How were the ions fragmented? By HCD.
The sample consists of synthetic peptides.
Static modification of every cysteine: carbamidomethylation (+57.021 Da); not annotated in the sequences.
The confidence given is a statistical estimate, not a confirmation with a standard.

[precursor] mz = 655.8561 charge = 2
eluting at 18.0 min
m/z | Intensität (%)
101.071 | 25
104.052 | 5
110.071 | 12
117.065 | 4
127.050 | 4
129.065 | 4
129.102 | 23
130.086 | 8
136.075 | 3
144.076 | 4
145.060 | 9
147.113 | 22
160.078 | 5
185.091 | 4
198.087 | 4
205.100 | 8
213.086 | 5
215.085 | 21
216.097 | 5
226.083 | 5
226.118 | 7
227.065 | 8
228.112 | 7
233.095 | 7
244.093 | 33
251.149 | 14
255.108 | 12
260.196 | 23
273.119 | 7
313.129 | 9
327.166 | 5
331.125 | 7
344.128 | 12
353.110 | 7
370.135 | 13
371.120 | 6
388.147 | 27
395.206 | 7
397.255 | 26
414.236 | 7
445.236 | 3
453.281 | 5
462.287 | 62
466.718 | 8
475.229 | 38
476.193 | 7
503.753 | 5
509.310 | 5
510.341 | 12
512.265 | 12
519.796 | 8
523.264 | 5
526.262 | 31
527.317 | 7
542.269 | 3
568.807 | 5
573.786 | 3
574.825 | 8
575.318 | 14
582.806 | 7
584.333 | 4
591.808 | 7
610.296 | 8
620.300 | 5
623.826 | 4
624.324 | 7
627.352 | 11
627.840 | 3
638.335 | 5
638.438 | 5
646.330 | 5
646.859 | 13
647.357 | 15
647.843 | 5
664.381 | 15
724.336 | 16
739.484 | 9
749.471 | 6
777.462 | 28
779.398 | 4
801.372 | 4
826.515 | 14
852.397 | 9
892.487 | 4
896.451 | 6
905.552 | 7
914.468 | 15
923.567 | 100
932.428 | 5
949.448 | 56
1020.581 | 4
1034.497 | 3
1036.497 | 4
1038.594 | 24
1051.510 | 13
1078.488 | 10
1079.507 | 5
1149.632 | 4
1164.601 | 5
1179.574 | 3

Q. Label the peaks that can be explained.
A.
147.113  y_1
260.196  y_2
397.255  y_3
510.341  y_4
638.438  y_5
739.484  y_6
826.515  y_7
923.567  y_8
462.287  y_8^2
1038.594  y_9
519.796  y_9^2
627.352  y_11^2
145.060  b_2
273.119  b_3
388.147  b_4
801.372  b_8
1051.510  b_10
526.262  b_10^2
1164.601  b_11
582.806  b_11^2
129.102  y_1-H2O
130.086  y_1-NH3
905.552  y_8-H2O
453.281  y_8-H2O^2
1020.581  y_9-H2O
1149.632  y_10-NH3
574.825  y_10-H2O^2
575.318  y_10-NH3^2
127.050  b_2-H2O
255.108  b_3-H2O
370.135  b_4-H2O
371.120  b_4-NH3
896.451  b_9-H2O
1034.497  b_10-NH3
117.065  a_2
185.091  internal PS
198.087  internal SQ-H2O
213.086  internal DP
216.097  internal SQ
244.093  internal QD
251.149  internal IH
331.125  internal SQD
414.236  internal PSTK
527.317  internal PSTKI
664.381  internal PSTKIH
101.071  imm Q
110.071  imm H

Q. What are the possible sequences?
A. GSQDPSTKIHIK
Probability correct: 0.99

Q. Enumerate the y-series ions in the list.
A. y1, y2, y3, y4, y5, y6, y7, y8, y9 and y11.

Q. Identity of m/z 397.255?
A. The annotation at m/z 397.255 is y_3, which stands for the last 3 residues (HIK), charge 1+.

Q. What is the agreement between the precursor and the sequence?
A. m/z calculated: 655.8568. Resulting error: -1.0 ppm.

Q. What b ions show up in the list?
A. b2, b3, b4, b8, b10 and b11.